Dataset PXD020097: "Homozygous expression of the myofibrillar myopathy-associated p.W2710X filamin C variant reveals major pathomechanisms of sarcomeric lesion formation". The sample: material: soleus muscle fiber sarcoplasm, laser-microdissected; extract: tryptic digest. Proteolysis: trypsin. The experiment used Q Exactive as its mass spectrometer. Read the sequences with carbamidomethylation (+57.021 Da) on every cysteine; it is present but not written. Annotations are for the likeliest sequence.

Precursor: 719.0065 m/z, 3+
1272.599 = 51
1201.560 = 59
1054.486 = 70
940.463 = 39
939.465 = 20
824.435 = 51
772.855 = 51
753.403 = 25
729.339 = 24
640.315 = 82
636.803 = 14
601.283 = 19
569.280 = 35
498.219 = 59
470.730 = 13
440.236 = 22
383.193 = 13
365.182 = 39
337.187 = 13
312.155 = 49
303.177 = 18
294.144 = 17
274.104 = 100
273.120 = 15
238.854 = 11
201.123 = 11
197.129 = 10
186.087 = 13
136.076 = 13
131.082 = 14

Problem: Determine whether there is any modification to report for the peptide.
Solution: Yes. What should be reported: cyclisation to pyroglutamate on the N-terminus.

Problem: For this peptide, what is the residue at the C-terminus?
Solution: R, that is, arginine.

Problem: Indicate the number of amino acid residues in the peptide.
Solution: It has 20 residues.

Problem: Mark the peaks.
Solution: y2 +QR at 303.177; y3 +H at 440.236; y4 +E at 569.280; y5 +A at 640.315; y6 +L at 753.403; y7 +A at 824.435; y8 +D at 939.465; y9 +D at 1054.486; y10 +F at 1201.560; y10++ at 601.283; y11 +A at 1272.599; y11++ at 636.803; y13++ +GQ at 729.339; y14++ +S at 772.855; b3 +[-17.0265]-QLS at 312.155; b4 +A at 383.193; b5 +D at 498.219; b3-H2O at 294.144; b4-H2O at 365.182; a2 at 197.129; int. GQ at 186.087; int. LS at 201.123; int. SGQ at 273.120; int. SAD at 274.104

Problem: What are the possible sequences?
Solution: [-17.0265]-QLSADLSGQAFDDALAEHQR
Posterior probability: 99%
Other contenders: none

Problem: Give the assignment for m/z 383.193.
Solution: m/z 383.193 is due to b4, that is, the first 4 residues (QLSA), charge 1+.